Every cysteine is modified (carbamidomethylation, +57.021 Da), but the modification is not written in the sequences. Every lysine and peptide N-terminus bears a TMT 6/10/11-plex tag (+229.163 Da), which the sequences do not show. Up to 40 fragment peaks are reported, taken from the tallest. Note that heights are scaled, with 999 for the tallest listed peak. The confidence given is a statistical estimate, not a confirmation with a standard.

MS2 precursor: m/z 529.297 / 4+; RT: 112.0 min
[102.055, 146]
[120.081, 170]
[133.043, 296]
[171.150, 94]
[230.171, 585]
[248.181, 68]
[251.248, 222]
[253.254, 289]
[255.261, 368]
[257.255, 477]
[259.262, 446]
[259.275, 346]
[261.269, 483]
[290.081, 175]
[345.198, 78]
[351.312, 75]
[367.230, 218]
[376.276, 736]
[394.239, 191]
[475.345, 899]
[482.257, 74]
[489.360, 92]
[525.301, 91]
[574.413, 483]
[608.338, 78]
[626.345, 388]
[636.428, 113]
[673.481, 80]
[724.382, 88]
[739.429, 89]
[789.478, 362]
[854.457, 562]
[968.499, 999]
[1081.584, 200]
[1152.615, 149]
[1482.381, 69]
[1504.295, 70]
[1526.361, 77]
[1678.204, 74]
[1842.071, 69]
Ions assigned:
| m/z | ion |
|---|---|
| 376.276 | y_1 |
| 475.345 | y_2 |
| 574.413 | y_3 |
| 673.481 | y_4 |
| 367.230 | b_1 |
| 525.301 | b_3 |
| 626.345 | b_4 |
| 739.429 | b_5 |
| 854.457 | b_6 |
| 968.499 | b_7 |
| 1081.584 | b_8 |
| 1152.615 | b_9 |
| 608.338 | b_4-H2O |
| 290.081 | internal CE |
| 102.055 | immonium E |
| 133.043 | immonium C(cam) |
| 230.171 | cleaved tag |
Sequences that fit:
1. HTGTIDNLACEVVVK (almost certain)
Elemental formula: C86[13C]8H158N22[15N]2O28S
Share of listed intensity explained: 58%
Protein: Uncharacterized protein (MGAL_10B007857, A0A8B6DKJ4)
Residues: 461-475
Organism: Mytilus galloprovincialis
Neutral mass: 2113.159 Da

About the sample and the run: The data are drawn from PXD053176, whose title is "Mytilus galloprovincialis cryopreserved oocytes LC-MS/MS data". The sample material stems from Mytilus galloprovincialis. Sample details: material: oocytes; multiplexed conditions: seawater control, DMSO 1.5 M, ethylene glycol 1.5 M, each cryoprotectant with flash freezing or monitored slow freezing; fraction: 4. Digestion: trypsin. The spectra were recorded on LTQ Orbitrap Elite.